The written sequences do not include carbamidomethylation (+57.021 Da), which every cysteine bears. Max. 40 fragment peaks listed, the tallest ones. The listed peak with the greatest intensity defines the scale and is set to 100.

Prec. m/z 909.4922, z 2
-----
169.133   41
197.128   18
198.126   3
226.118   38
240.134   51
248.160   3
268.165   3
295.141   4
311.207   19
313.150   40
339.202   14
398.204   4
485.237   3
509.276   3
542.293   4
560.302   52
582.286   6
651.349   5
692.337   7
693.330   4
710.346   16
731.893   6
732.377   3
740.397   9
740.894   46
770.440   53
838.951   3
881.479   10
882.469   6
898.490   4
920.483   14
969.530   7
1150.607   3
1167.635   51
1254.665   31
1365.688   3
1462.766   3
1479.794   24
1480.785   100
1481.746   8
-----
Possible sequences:
- AAPVPQSPTAQPLPSQTK	99%
Modified residues: none
Molecular formula: C80H132N22O26
Explained intensity: 68%
Cleavages seen: 9 of 17
Organism: Sordaria macrospora
Precursor neutral mass: 1816.970 Da
Fragment assignments:
248.160 y2
560.302 y5
770.440 y7
898.490 y8
969.530 y9
1167.635 y11
1254.665 y12
740.397 y14++
240.134 b3
339.202 b4
651.349 b7
920.483 b10
542.293 y5-H2O
881.479 y8-NH3
1150.607 y11-NH3
1365.688 y13-NH3
1462.766 y14-NH3
311.207 a4
169.133 int PV-CO
197.128 int PV
226.118 int PQ
268.165 int APV
295.141 int PQS-H2O
313.150 int PQS
398.204 int PTAQ
582.286 int PQSPTA

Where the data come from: The sample was sourced from Sordaria macrospora. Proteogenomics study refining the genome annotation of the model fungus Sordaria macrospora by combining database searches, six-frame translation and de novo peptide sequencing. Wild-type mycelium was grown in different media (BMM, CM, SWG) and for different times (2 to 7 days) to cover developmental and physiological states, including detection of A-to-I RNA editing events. The protein sample was treated with trypsin for digestion.